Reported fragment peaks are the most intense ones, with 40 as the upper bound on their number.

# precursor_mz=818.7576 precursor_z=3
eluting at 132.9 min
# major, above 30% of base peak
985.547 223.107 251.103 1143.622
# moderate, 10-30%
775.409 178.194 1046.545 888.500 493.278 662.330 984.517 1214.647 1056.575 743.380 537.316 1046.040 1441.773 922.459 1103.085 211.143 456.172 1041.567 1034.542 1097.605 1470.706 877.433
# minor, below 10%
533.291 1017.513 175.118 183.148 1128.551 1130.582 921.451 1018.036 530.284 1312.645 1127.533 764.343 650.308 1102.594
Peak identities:
- 175.118: y_1 +R
- 533.291: y_4 +QVM
- 662.330: y_5 +E
- 775.409: y_6 +L
- 888.500: y_7 +L
- 985.547: y_8 +P
- 493.278: y_8++
- 1056.575: y_9 +A
- 1143.622: y_10 +S
- 1214.647: y_11 +A
- 1441.773: y_13 +NL
- 1046.040: y_19++
- 1102.594: y_20++ +L
- 251.103: b_2 +SY
- 1127.533: b_10
- 223.107: a_2
- 183.148: int(PL-CO)
- 211.143: int(PL)
- 1046.545: y_19++ isotope
Matches: {"SYLGPQMHVNLASAPLLEQVMR": "99%"}
Chemical formula: C108H176N30O31S2 | Calculated monoisotopic mass: 2453.2559 Da | Explained intensity: 66% | Cleavages seen: 13 of 21 | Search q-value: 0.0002 | From protein: Sterol 26-hydroxylase, mitochondrial (CYP27A1, Q02318) | Residues: 98-119 | Taxon: Homo sapiens | Precursor neutral mass: 2453.251 Da | Specificity: one end was not made by the enzyme | Stretches of unproven order: S1-Y2, G4-V9, Q19-M21

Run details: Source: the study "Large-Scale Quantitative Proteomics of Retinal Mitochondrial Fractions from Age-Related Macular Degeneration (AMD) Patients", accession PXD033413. Material from Homo sapiens was analysed. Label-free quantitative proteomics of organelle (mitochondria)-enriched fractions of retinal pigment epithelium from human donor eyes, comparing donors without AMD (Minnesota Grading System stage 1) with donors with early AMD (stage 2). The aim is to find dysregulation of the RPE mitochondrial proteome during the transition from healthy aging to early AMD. Digested with trypsin. Analysis was carried out on Orbitrap Fusion Lumos.